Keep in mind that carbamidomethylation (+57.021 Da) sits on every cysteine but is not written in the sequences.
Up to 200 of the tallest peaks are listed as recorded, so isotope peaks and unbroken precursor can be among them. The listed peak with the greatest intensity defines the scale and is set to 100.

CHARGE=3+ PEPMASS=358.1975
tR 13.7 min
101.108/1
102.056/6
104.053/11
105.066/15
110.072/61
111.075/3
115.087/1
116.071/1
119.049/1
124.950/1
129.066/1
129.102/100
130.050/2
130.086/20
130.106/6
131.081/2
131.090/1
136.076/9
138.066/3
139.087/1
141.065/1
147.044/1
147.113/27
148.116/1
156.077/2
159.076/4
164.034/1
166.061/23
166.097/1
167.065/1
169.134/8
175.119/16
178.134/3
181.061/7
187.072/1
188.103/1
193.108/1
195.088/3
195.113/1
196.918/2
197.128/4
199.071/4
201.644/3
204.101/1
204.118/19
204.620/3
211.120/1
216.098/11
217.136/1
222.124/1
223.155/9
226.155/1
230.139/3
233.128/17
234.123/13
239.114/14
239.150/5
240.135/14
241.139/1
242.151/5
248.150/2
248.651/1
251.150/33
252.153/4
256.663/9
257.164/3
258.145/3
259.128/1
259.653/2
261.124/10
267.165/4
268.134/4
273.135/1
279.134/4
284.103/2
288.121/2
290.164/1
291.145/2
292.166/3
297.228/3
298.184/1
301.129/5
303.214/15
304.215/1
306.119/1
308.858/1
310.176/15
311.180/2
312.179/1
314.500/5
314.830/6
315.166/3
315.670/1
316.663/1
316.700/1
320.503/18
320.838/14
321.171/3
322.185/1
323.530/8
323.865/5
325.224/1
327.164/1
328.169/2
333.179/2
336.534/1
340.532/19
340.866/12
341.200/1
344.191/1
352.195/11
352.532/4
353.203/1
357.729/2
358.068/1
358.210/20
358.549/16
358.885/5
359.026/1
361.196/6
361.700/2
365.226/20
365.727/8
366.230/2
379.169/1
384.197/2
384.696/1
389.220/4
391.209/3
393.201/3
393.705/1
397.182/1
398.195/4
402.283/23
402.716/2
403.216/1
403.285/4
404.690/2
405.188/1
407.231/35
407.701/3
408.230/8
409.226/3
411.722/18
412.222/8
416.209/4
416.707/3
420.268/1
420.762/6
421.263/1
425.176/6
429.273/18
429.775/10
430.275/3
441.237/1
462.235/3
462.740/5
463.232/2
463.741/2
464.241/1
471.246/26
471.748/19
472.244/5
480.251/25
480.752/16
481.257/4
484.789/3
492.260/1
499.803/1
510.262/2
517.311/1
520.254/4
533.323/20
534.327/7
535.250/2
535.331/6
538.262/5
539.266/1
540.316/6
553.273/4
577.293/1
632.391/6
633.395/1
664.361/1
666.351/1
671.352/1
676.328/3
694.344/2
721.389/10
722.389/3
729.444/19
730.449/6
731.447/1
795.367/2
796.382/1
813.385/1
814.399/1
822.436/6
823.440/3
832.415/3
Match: not identified

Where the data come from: Species: Homo sapiens. Conditions of this sample: strain: HEK293T; medium: DMEM with 10% fetal calf serum and 2 mM glutamine; method: Q Exactive, HCD, label-free. The protease here was trypsin. The fragments were produced by HCD.